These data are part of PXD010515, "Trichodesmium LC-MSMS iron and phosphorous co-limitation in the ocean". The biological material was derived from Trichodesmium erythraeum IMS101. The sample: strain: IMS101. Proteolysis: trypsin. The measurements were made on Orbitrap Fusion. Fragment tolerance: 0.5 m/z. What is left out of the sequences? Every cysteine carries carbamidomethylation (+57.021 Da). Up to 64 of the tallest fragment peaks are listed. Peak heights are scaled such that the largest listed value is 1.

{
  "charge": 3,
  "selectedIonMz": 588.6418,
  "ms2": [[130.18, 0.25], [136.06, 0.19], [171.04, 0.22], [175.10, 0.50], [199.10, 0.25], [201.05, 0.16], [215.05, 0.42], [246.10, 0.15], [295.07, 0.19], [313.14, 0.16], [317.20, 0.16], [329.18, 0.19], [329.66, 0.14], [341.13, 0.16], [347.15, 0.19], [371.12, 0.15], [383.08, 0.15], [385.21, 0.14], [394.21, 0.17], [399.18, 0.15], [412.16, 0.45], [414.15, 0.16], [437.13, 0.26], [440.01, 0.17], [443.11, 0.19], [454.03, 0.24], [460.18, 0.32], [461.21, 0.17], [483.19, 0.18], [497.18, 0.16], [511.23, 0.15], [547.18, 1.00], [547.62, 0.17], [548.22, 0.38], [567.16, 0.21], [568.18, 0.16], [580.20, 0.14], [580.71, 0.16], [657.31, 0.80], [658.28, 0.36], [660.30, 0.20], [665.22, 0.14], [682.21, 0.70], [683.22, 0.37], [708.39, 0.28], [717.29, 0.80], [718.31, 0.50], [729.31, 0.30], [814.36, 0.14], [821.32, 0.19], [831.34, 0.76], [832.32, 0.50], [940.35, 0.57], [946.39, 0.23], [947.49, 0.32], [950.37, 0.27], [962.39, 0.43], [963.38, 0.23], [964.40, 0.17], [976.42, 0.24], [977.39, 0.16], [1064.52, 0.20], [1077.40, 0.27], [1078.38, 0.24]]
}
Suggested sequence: NMHALDPQSIPTAAAVK
Confidence in the match: fairly high, 90%
Mods: none
Precursor error: -0.0 ppm
Matched intensity: 21%
Bond coverage: 6 of 16
From protein: magnesium chelatase (Tery_3224, Q10ZI2)
Species: Trichodesmium erythraeum
Precursor neutral mass: 1762.904 Da
Assigned peaks: 246.10 = y2 or b2 | 317.20 = y3 | 329.18 = y7++ | 371.12 = y4-NH3 | 383.08 = b3 | 437.13 = b4-NH3 | 454.03 = b4 | 567.16 = b5 | 657.31 = y7 | 658.28 = y7 isotope | 665.22 = b6-NH3 | 682.21 = b6 | 683.22 = b6 isotope